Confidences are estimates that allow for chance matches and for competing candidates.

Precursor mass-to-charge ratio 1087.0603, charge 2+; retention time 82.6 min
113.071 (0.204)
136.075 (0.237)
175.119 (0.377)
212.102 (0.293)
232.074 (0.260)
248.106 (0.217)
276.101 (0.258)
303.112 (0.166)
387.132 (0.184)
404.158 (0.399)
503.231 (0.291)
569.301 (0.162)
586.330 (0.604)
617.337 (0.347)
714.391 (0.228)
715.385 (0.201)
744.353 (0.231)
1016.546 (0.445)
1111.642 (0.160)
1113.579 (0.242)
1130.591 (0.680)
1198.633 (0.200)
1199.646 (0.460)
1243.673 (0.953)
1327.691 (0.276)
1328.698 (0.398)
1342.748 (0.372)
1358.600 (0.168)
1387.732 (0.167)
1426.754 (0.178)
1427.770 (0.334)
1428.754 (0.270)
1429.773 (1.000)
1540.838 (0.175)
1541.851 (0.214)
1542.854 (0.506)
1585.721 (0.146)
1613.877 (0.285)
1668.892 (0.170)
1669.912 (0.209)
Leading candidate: AC[+57.0215]AEQALSVLNGTQLGGQSIR
Confidence in the match: 99%
Molecular formula: C89H153N29O32S
Theoretical neutral mass: 2172.0957 Da
Share of listed intensity explained: 44%
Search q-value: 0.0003
Observed mass: 2172.106 Da
Order not fixed by the main ion series: A1-C2, E4-Q5, G12-L15, G16-I20
Ions assigned:
175.119 → y1
617.337 → y6
1016.546 → y10
1130.591 → y11
1243.673 → y12
1342.748 → y13
1429.773 → y14
715.385 → y14^2+
1542.854 → y15
1613.877 → y16
232.074 → b2
303.112 → b3

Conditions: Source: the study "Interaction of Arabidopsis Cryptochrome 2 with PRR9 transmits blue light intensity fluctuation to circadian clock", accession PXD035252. The material is from Arabidopsis thaliana. Conditions of this sample: genotype: PRR9:PRR9-GFP transgenic; material: seedlings; treatment: blue light 40 µmol m-2 s-1; time: 5 h blue light from ZT0 (ZT5); medium: MS medium with 3% sucrose; extract: GFP-Trap immunoprecipitation of PRR9-GFP, on-bead trypsin digest. The proteins were cleaved with trypsin. Fragmentation was carried out by HCD, with Orbitrap Fusion Lumos as the instrument.